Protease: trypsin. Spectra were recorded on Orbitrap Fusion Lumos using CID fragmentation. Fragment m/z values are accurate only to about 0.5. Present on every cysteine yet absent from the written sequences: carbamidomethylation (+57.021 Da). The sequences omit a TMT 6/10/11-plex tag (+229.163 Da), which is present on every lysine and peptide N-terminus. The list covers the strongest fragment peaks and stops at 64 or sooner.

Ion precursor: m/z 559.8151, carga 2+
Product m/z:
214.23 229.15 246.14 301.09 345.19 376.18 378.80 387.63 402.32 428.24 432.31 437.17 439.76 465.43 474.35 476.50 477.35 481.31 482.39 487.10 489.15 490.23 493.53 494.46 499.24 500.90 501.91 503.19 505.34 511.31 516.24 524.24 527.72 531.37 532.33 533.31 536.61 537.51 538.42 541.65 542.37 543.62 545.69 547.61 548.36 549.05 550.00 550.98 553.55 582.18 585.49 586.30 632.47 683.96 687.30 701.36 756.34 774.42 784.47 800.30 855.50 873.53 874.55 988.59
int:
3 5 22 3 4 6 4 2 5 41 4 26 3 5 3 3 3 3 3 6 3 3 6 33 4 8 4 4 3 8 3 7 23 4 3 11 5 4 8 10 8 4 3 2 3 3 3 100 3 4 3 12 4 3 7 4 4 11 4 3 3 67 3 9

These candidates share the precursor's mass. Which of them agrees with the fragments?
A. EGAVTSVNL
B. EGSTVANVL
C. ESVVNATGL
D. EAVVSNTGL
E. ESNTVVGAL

A, namely EGAVTSVNL. Count of matched b and y ions: 10 for A, 3 for B, 1 for C, 0 for D and 0 for E.

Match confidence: very strong, 99%
Assigned peaks: 246.14: y2 | 345.19: y3 | 432.31: y4 | 533.31: y5 | 586.30: b4 | 687.30: b5 | 774.42: b6 | 873.53: b7 | 229.15: y2-17 | 516.24: y5-17 | 756.34: b6-18 | 855.50: b7-18 | 550.98: precursor-18^2 | 874.55: b7+i